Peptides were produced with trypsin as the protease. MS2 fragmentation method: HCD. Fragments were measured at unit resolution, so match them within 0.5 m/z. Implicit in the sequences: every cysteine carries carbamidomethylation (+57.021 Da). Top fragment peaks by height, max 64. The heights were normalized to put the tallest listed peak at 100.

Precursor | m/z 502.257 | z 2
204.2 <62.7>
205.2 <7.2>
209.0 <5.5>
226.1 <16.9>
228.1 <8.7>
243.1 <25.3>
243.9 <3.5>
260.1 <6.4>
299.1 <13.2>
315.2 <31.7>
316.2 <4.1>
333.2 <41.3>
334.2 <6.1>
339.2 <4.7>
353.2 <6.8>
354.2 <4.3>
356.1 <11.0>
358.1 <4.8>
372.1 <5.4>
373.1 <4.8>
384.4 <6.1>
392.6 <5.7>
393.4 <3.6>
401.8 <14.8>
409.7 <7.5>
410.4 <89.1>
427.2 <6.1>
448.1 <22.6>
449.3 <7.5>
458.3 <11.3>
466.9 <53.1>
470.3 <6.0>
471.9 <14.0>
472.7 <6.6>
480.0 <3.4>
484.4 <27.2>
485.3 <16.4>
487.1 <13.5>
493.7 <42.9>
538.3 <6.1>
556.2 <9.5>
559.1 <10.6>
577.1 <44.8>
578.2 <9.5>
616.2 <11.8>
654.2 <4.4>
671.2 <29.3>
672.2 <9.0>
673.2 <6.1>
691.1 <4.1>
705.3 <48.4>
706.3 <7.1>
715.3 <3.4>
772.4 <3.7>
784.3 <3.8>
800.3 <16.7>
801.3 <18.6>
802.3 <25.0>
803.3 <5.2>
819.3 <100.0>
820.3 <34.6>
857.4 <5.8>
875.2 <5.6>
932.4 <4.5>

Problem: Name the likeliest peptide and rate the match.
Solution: ALNKEDEGK (99%)

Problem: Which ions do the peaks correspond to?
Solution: 204.2 = y2 | 333.2 = y3 | 448.1 = y4 | 577.1 = y5 | 705.3 = y6 | 353.2 = y6 2+ | 819.3 = y7 | 410.4 = y7 2+ | 932.4 = y8 | 466.9 = y8 2+ | 299.1 = b3 | 427.2 = b4 | 556.2 = b5 | 671.2 = b6 | 800.3 = b7 | 857.4 = b8 | 801.3 = y7-H2O | 802.3 = y7-NH3 | 538.3 = b5-H2O | 654.2 = b6-NH3 | 772.4 = a7 | 493.7 = precursor-H2O 2+ | 449.3 = y4 isotope | 578.2 = y5 isotope | 672.2 = b6 isotope | 706.3 = y6 isotope | 803.3 = y7-NH3 isotope | 820.3 = y7 isotope

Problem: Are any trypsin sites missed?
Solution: Uncut after K4; total 1.